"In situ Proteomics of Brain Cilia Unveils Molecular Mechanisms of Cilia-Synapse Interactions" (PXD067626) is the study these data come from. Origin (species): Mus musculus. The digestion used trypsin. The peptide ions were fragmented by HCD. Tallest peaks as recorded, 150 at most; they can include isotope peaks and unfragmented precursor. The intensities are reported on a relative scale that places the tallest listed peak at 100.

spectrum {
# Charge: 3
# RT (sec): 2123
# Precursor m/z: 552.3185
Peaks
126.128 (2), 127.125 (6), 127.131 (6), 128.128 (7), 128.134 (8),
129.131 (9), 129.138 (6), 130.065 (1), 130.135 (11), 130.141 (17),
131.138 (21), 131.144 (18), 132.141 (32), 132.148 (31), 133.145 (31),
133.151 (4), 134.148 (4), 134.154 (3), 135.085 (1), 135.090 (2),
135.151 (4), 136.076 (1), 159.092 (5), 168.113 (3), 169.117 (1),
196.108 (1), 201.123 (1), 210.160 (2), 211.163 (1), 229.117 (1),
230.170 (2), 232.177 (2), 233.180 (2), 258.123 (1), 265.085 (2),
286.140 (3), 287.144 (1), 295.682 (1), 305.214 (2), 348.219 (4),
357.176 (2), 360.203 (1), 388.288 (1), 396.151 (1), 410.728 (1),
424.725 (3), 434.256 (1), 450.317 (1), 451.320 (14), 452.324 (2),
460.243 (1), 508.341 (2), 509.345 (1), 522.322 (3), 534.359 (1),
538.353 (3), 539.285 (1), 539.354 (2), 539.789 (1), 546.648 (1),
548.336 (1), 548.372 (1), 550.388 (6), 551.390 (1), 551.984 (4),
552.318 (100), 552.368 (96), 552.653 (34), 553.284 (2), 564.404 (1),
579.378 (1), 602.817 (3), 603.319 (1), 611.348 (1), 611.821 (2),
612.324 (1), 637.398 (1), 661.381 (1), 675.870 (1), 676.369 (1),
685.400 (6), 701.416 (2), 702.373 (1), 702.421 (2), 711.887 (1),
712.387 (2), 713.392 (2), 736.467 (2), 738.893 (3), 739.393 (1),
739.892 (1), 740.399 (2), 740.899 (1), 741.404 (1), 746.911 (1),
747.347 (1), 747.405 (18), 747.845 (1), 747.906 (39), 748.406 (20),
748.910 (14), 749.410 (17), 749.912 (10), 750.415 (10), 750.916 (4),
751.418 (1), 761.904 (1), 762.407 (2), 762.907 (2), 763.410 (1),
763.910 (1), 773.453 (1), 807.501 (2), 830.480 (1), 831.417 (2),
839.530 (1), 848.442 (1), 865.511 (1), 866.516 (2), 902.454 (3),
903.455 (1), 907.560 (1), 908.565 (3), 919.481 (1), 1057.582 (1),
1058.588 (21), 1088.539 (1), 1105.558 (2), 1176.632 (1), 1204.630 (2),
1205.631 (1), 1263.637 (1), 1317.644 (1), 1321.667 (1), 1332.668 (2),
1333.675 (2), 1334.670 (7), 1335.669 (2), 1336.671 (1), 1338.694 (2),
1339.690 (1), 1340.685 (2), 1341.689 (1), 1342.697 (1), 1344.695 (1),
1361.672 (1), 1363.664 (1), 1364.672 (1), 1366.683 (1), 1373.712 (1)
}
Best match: (+304.21)-EREEAWVK(+304.21), almost certain
Modifications: a TMTpro tag on the N-terminus and a TMTpro tag on K8; Formula: C62[13C]14H121N15[15N]4O21; Calculated mass: 1653.9336 Da; Bond coverage: 7 of 7; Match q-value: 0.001; Source protein: Serine/threonine-protein phosphatase 2A 56 kDa regulatory subunit gamma isoform (Ppp2r5c, Q60996); Residues: 425-432; Organism: Mus musculus; Precursor neutral mass: 1653.934 Da
Peaks accounted for:
reporter ion: 126.13
reporter ion: 127.13
reporter ion: 127.13
reporter ion: 128.13
reporter ion: 128.13
reporter ion: 129.13
reporter ion: 129.14
reporter ion: 130.14
reporter ion: 130.14
reporter ion: 131.14
reporter ion: 131.14
reporter ion: 132.14
reporter ion: 132.15
reporter ion: 133.15
reporter ion: 133.15
reporter ion: 134.15
reporter ion: 134.15
reporter ion: 135.15
imm. W: 159.09
b2++: 295.68
whole tag: 305.21
b3++: 360.20
b4++: 424.73
b1+: 434.26
y1+: 451.32
y1+ 13C: 452.32
b5++: 460.24
precursor-NH3+++: 546.65
y2+: 550.39
y2+ 13C: 551.39
precursor+++: 552.32
precursor+++ 13C: 552.65
b7++: 602.82
b7++ 13C: 603.32
y7++: 611.35
b3-NH3+: 702.37
y3+: 736.47
y4+: 807.50
b4-NH3+: 831.42
b4+: 848.44
b5-NH3+: 902.45
b5-NH3+ 13C: 903.46
b5+: 919.48
b6-NH3+: 1088.54
b6+: 1105.56
a7+: 1176.63
b7+: 1204.63
b7+ 13C: 1205.63